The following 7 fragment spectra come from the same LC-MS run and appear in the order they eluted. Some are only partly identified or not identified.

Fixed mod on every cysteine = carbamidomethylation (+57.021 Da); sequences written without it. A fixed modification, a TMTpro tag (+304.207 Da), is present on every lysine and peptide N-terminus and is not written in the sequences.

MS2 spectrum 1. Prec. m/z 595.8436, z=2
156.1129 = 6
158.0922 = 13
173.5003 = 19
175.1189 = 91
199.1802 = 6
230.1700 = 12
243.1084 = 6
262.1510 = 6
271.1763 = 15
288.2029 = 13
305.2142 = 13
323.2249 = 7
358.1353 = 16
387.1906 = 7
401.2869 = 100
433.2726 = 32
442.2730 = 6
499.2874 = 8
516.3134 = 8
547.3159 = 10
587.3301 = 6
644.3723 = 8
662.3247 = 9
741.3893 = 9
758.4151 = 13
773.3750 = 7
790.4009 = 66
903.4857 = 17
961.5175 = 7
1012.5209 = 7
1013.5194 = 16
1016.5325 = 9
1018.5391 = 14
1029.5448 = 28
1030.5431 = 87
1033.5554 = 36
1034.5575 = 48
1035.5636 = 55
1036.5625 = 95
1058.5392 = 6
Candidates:
1. QNQDILR (prob. 0.95)
Observed mass: 1189.673 Da
Assignments:
156.1129 = 6 [n/a]
158.0922 = 13 [y(1)-NH3]
173.5003 = 19 [n/a]
175.1189 = 91 [y(1)]
199.1802 = 6 [n/a]
230.1700 = 12 [n/a]
243.1084 = 6 [internal NQ]
262.1510 = 6 [n/a]
271.1763 = 15 [y(2)-NH3]
288.2029 = 13 [y(2)]
305.2142 = 13 [cleaved tag]
323.2249 = 7 [n/a]
358.1353 = 16 [internal NQD]
387.1906 = 7 [n/a]
401.2869 = 100 [y(3)]
433.2726 = 32 [b(1)]
442.2730 = 6 [n/a]
499.2874 = 8 [y(4)-NH3]
516.3134 = 8 [y(4)]
547.3159 = 10 [b(2)]
587.3301 = 6 [prec-NH3 2+]
644.3723 = 8 [y(5)]
662.3247 = 9 [n/a]
741.3893 = 9 [y(6)-NH3]
758.4151 = 13 [y(6)]
773.3750 = 7 [b(4)-NH3]
790.4009 = 66 [b(4)]
903.4857 = 17 [b(5)]
961.5175 = 7 [n/a]
1012.5209 = 7 [n/a]
1013.5194 = 16 [n/a]
1016.5325 = 9 [n/a]
1018.5391 = 14 [n/a]
1029.5448 = 28 [n/a]
1030.5431 = 87 [n/a]
1033.5554 = 36 [n/a]
1034.5575 = 48 [n/a]
1035.5636 = 55 [n/a]
1036.5625 = 95 [n/a]
1058.5392 = 6 [n/a]

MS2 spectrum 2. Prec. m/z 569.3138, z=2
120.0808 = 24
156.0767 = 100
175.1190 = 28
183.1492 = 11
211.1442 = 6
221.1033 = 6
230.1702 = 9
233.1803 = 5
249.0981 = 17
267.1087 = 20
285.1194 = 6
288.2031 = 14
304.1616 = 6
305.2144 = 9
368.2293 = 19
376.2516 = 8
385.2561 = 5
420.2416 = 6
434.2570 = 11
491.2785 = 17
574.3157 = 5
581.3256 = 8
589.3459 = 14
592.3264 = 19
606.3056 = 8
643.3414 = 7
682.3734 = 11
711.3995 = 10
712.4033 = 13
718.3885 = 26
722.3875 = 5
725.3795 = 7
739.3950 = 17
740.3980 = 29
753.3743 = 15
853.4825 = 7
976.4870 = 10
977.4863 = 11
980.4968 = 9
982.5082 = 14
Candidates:
1. DEGFPIR (prob. 0.90)
Observed mass: 1136.613 Da
Assignments:
120.0808 = 24 [immonium F]
156.0767 = 100 [n/a]
175.1190 = 28 [y(1)]
183.1492 = 11 [n/a]
211.1442 = 6 [n/a]
221.1033 = 6 [n/a]
230.1702 = 9 [n/a]
233.1803 = 5 [n/a]
249.0981 = 17 [n/a]
267.1087 = 20 [n/a]
285.1194 = 6 [n/a]
288.2031 = 14 [y(2)]
304.1616 = 6 [n/a]
305.2144 = 9 [cleaved tag]
368.2293 = 19 [y(3)-NH3]
376.2516 = 8 [n/a]
385.2561 = 5 [y(3)]
420.2416 = 6 [b(1)]
434.2570 = 11 [n/a]
491.2785 = 17 [n/a]
574.3157 = 5 [n/a]
581.3256 = 8 [n/a]
589.3459 = 14 [y(5)]
592.3264 = 19 [n/a]
606.3056 = 8 [b(3)]
643.3414 = 7 [n/a]
682.3734 = 11 [n/a]
711.3995 = 10 [n/a]
712.4033 = 13 [n/a]
718.3885 = 26 [y(6)]
722.3875 = 5 [n/a]
725.3795 = 7 [a(4)]
739.3950 = 17 [n/a]
740.3980 = 29 [n/a]
753.3743 = 15 [b(4)]
853.4825 = 7 [n/a]
976.4870 = 10 [n/a]
977.4863 = 11 [n/a]
980.4968 = 9 [n/a]
982.5082 = 14 [n/a]

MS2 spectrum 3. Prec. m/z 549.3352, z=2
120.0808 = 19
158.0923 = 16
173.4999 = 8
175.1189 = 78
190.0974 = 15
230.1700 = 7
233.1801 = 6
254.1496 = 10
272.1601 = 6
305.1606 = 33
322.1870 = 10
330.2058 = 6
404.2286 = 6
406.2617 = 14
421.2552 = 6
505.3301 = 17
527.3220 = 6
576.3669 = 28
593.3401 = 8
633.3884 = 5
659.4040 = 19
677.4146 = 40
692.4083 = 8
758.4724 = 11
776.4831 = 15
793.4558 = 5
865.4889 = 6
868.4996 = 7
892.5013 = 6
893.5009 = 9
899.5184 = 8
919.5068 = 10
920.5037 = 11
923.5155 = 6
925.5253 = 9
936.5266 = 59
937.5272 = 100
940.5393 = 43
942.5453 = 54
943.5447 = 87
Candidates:
1. TVASLFR (prob. 0.70)
Observed mass: 1096.656 Da
Assignments:
120.0808 = 19 [immonium F]
158.0923 = 16 [y(1)-NH3]
173.4999 = 8 [n/a]
175.1189 = 78 [y(1)]
190.0974 = 15 [n/a]
230.1700 = 7 [n/a]
233.1801 = 6 [n/a]
254.1496 = 10 [internal ASL-H2O]
272.1601 = 6 [internal ASL]
305.1606 = 33 [y(2)-NH3]
322.1870 = 10 [y(2)]
330.2058 = 6 [n/a]
404.2286 = 6 [n/a]
406.2617 = 14 [b(1)]
421.2552 = 6 [n/a]
505.3301 = 17 [b(2)]
527.3220 = 6 [n/a]
576.3669 = 28 [b(3)]
593.3401 = 8 [y(5)]
633.3884 = 5 [n/a]
659.4040 = 19 [n/a]
677.4146 = 40 [n/a]
692.4083 = 8 [y(6)]
758.4724 = 11 [b(5)-H2O]
776.4831 = 15 [b(5)]
793.4558 = 5 [n/a]
865.4889 = 6 [n/a]
868.4996 = 7 [n/a]
892.5013 = 6 [n/a]
893.5009 = 9 [n/a]
899.5184 = 8 [n/a]
919.5068 = 10 [n/a]
920.5037 = 11 [n/a]
923.5155 = 6 [n/a]
925.5253 = 9 [n/a]
936.5266 = 59 [n/a]
937.5272 = 100 [n/a]
940.5393 = 43 [n/a]
942.5453 = 54 [n/a]
943.5447 = 87 [n/a]

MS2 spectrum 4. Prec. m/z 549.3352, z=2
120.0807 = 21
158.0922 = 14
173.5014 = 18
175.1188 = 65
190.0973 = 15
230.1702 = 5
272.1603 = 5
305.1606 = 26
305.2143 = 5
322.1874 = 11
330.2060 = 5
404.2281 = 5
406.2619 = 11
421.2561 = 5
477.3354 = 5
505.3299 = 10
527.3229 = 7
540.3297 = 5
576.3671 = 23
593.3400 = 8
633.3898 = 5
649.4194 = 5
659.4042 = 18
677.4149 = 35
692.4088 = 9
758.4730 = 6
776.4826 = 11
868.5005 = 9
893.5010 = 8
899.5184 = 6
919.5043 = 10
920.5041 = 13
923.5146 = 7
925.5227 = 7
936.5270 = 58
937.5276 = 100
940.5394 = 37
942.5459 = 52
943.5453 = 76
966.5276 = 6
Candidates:
1. TVASLFR (prob. 0.70)
Observed mass: 1096.656 Da
Assignments:
120.0807 = 21 [immonium F]
158.0922 = 14 [y(1)-NH3]
173.5014 = 18 [n/a]
175.1188 = 65 [y(1)]
190.0973 = 15 [n/a]
230.1702 = 5 [n/a]
272.1603 = 5 [internal ASL]
305.1606 = 26 [y(2)-NH3]
305.2143 = 5 [cleaved tag]
322.1874 = 11 [y(2)]
330.2060 = 5 [n/a]
404.2281 = 5 [n/a]
406.2619 = 11 [b(1)]
421.2561 = 5 [n/a]
477.3354 = 5 [a(2)]
505.3299 = 10 [b(2)]
527.3229 = 7 [n/a]
540.3297 = 5 [prec-H2O 2+]
576.3671 = 23 [b(3)]
593.3400 = 8 [y(5)]
633.3898 = 5 [n/a]
649.4194 = 5 [n/a]
659.4042 = 18 [n/a]
677.4149 = 35 [n/a]
692.4088 = 9 [y(6)]
758.4730 = 6 [b(5)-H2O]
776.4826 = 11 [b(5)]
868.5005 = 9 [n/a]
893.5010 = 8 [n/a]
899.5184 = 6 [n/a]
919.5043 = 10 [n/a]
920.5041 = 13 [n/a]
923.5146 = 7 [n/a]
925.5227 = 7 [n/a]
936.5270 = 58 [n/a]
937.5276 = 100 [n/a]
940.5394 = 37 [n/a]
942.5459 = 52 [n/a]
943.5453 = 76 [n/a]
966.5276 = 6 [n/a]

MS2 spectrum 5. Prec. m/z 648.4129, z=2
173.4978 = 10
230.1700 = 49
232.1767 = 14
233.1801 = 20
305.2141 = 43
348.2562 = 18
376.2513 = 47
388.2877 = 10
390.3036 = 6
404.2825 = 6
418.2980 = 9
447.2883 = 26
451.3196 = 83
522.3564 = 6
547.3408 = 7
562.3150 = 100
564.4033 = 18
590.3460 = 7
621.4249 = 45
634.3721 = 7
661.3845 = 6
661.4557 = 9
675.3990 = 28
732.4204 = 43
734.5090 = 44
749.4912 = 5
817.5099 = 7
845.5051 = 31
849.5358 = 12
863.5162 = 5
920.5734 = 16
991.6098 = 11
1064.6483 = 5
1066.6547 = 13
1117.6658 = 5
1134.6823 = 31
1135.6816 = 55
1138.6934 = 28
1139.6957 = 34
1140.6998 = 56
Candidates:
1. AADLGLK (prob. 0.95)
Observed mass: 1294.811 Da
Assignments:
173.4978 = 10 [n/a]
230.1700 = 49 [n/a]
232.1767 = 14 [n/a]
233.1801 = 20 [n/a]
305.2141 = 43 [cleaved tag]
348.2562 = 18 [a(1)]
376.2513 = 47 [b(1)]
388.2877 = 10 [n/a]
390.3036 = 6 [n/a]
404.2825 = 6 [n/a]
418.2980 = 9 [n/a]
447.2883 = 26 [b(2)]
451.3196 = 83 [y(1)]
522.3564 = 6 [n/a]
547.3408 = 7 [n/a]
562.3150 = 100 [b(3)]
564.4033 = 18 [y(2)]
590.3460 = 7 [n/a]
621.4249 = 45 [y(3)]
634.3721 = 7 [n/a]
661.3845 = 6 [n/a]
661.4557 = 9 [n/a]
675.3990 = 28 [b(4)]
732.4204 = 43 [b(5)]
734.5090 = 44 [y(4)]
749.4912 = 5 [n/a]
817.5099 = 7 [a(6)]
845.5051 = 31 [b(6)]
849.5358 = 12 [y(5)]
863.5162 = 5 [n/a]
920.5734 = 16 [y(6)]
991.6098 = 11 [n/a]
1064.6483 = 5 [n/a]
1066.6547 = 13 [n/a]
1117.6658 = 5 [n/a]
1134.6823 = 31 [n/a]
1135.6816 = 55 [n/a]
1138.6934 = 28 [n/a]
1139.6957 = 34 [n/a]
1140.6998 = 56 [n/a]

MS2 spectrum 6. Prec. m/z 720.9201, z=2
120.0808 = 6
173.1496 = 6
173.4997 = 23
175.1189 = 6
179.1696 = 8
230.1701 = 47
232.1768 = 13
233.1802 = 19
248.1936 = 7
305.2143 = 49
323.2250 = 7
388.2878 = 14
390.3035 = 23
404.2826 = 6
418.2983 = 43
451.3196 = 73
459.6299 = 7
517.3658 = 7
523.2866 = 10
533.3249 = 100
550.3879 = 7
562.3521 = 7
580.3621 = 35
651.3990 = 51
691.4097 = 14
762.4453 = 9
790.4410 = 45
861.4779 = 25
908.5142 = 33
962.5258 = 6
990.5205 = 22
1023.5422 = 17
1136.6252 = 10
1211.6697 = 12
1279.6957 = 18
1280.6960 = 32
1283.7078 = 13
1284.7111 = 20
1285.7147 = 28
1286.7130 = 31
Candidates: no peptide assigned
Observed mass: 1439.826 Da

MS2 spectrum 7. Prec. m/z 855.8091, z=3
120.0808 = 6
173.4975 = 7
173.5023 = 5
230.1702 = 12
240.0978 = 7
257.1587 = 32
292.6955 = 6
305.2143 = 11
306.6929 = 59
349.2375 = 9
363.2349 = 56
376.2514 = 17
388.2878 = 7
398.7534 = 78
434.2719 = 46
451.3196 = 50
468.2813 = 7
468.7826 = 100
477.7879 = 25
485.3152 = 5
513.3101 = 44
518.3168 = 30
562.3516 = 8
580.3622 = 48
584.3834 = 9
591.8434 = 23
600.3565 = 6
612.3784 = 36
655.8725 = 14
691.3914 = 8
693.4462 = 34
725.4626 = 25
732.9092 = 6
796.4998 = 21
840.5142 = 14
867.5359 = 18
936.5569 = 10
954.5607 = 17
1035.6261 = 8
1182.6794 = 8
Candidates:
1. AHVLAASVEQATENFLEK (prob. 0.95)
Observed mass: 2564.405 Da
Assignments:
120.0808 = 6 [immonium F]
173.4975 = 7 [n/a]
173.5023 = 5 [n/a]
230.1702 = 12 [n/a]
240.0978 = 7 [n/a]
257.1587 = 32 [b(2) 2+]
292.6955 = 6 [n/a]
305.2143 = 11 [cleaved tag]
306.6929 = 59 [b(3) 2+]
349.2375 = 9 [n/a]
363.2349 = 56 [b(4) 2+]
376.2514 = 17 [b(1)]
388.2878 = 7 [n/a]
398.7534 = 78 [b(5) 2+]
434.2719 = 46 [b(6) 2+]
451.3196 = 50 [y(1)]
468.2813 = 7 [n/a]
468.7826 = 100 [b(7)-H2O 2+]
477.7879 = 25 [b(7) 2+]
485.3152 = 5 [a(2)]
513.3101 = 44 [b(2)]
518.3168 = 30 [b(8)-H2O 2+]
562.3516 = 8 [y(2)-H2O]
580.3622 = 48 [y(2)]
584.3834 = 9 [a(3)]
591.8434 = 23 [b(9) 2+]
600.3565 = 6 [n/a]
612.3784 = 36 [b(3)]
655.8725 = 14 [b(10) 2+]
691.3914 = 8 [b(11) 2+]
693.4462 = 34 [y(3)]
725.4626 = 25 [b(4)]
732.9092 = 6 [b(12)-H2O 2+]
796.4998 = 21 [b(5)]
840.5142 = 14 [y(4)]
867.5359 = 18 [b(6)]
936.5569 = 10 [b(7)-H2O]
954.5607 = 17 [b(7)]
1035.6261 = 8 [b(8)-H2O]
1182.6794 = 8 [b(9)]

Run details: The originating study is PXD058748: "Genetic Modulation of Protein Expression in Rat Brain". Derived from Rattus norvegicus. Conditions of this sample: material: whole brain. Digested with trypsin. Precursors were fragmented using HCD; instrument: Orbitrap Fusion.